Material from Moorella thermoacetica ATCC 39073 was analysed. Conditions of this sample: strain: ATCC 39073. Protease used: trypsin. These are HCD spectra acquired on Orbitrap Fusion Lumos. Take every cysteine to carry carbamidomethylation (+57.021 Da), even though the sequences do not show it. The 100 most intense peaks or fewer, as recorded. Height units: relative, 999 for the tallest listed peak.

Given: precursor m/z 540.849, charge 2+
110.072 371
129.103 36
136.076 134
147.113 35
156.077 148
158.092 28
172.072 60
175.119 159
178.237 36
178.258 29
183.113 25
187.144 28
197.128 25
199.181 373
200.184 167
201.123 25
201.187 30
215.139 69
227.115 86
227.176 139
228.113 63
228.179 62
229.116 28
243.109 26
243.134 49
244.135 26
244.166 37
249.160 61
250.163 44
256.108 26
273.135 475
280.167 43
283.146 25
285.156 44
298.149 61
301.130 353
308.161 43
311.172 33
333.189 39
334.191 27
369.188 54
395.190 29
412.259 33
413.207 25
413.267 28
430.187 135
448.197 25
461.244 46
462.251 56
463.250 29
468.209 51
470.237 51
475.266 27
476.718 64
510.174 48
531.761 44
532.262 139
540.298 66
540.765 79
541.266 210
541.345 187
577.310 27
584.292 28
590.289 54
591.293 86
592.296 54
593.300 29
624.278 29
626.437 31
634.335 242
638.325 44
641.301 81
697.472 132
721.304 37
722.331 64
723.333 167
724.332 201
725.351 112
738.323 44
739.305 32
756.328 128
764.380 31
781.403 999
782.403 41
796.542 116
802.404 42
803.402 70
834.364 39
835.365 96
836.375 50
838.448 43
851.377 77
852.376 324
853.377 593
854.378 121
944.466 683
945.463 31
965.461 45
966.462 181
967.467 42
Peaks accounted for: y1 +K 147.113; y5 626.437; y6 +A 697.472; y7 +V 796.542; b2 +GN 172.072; b3 +I 285.156; y1-18 129.103
Putative IDs:
* GNIVAIRPLK (30%)